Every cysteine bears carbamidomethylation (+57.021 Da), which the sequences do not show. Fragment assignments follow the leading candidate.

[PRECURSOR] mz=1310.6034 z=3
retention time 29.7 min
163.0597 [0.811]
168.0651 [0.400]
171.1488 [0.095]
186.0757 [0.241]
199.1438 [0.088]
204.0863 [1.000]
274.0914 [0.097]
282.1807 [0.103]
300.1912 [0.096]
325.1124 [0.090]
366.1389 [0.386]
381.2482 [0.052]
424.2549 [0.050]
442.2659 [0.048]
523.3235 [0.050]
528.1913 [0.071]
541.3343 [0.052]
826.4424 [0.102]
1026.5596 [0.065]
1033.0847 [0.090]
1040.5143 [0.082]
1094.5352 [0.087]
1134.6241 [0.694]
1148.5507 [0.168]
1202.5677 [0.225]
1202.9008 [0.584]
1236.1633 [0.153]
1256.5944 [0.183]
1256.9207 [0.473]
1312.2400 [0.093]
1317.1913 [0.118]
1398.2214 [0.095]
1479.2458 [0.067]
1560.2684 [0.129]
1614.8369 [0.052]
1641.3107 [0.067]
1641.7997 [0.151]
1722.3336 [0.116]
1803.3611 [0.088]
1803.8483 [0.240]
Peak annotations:
* 826.4424 = y7
* 1026.5596 = y9 +SI
* 199.1438 = b2 +VV
* 300.1912 = b3 +T
* 541.3343 = b6 +VAA
* 282.1807 = b3-18
* 381.2482 = b4-18
* 523.3235 = b6-18
* 171.1488 = a2
* 168.0651 = HexNAc-2H2O
* 186.0757 = HexNAc-H2O
* 204.0863 = HexNAc
* 366.1389 = HexHexNAc
* 528.1913 = Hex2HexNAc
* 1033.0847 = Y0^2
* 1134.6241 = Y1^2
* 1236.1633 = Y2^2
* 1317.1913 = Y3^2
* 1398.2214 = Y4^2
* 1479.2458 = Y5^2
Possible sequences:
1. VVTVAALGTNISIHKDEIGK, glycosylated (about 1865 Da of glycan, composition uncertain) [90%]
Precursor neutral mass: 3928.788 Da

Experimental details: Proteins digested either in solution (ISD) or by protein aggregation capture (PAC); optional plasma pretreatments coded SMSC and RPR; LC-MS/MS proteomics. Enzymatic digestion was performed using trypsin. Precursors were fragmented using HCD.